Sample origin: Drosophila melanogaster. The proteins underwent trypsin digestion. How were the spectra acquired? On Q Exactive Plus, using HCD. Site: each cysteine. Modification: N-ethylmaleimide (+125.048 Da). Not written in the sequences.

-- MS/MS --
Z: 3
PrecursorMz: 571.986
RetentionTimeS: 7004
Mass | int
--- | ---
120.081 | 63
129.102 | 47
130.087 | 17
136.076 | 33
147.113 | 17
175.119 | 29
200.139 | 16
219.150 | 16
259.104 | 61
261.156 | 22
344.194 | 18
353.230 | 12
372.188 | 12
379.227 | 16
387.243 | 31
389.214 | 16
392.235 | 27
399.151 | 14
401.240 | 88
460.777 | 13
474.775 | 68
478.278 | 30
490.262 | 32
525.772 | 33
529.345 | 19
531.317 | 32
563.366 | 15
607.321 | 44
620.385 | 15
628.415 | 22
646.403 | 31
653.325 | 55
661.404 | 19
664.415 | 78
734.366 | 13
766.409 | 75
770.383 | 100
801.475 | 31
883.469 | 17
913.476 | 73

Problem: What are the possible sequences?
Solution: RPVPLTHFLYTGAGGK 99%

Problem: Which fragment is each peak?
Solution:
b(7)++ 401.240
b(6) 664.415
y(8) 766.409
y(9) 913.476
b(8)++ 474.775
F immonium 120.081
y(7) 653.325
y(1)-H2O 129.102
y(10)++ 525.772
Y immonium 136.076
b(9)++ 531.317
y(6) 490.262
b(6)-H2O 646.403
b(7) 801.475
b(7)-H2O++ 392.235
y(3) 261.156
y(1)-NH3 130.087
y(1) 147.113
y(5) 389.214
b(5) 563.366
y(5)-NH3 372.188
b(3) 353.230

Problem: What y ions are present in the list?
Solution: y1, y3, y5, y6, y7, y8, y9 and y10.